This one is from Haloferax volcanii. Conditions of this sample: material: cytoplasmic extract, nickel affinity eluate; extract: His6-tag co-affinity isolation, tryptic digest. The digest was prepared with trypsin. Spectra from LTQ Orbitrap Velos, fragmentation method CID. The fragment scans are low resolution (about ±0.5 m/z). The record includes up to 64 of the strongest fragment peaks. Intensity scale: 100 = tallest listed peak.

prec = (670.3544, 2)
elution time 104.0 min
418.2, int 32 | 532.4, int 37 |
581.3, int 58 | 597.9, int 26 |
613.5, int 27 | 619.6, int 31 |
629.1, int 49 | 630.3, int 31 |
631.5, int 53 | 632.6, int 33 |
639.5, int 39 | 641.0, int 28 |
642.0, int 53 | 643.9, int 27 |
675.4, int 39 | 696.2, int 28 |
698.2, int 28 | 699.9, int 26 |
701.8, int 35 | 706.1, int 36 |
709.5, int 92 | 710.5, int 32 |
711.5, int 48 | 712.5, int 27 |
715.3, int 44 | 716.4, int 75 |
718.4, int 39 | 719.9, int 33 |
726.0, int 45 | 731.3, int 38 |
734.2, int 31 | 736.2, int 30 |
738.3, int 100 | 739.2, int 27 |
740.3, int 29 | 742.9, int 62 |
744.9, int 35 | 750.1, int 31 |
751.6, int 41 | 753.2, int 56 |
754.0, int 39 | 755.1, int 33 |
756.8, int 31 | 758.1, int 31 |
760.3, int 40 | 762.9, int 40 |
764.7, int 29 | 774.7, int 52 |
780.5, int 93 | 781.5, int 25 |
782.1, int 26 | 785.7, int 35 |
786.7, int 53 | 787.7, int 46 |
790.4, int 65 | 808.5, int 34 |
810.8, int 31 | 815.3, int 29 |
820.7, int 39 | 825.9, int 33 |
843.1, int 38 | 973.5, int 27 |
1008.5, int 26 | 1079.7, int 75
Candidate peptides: {"LFADLAQYVGSR": "good, 90%"}
Formula: C61H94N16O18
Mass error: +0.8 ppm
Share of listed intensity explained: 19%
From protein: GTP cyclohydrolase III (gch3, A0A384KUS3)
Species: Haloferax volcanii
Residues whose order the peaks leave open: L1-F2, D4-L5, V9-R12
Fragment assignments: 418.2 = y4, 581.3 = y5, 709.5 = y6, 780.5 = y7, 1008.5 = y9, 1079.7 = y10, 631.5 = b6, 710.5 = y6 iso1, 781.5 = y7 iso1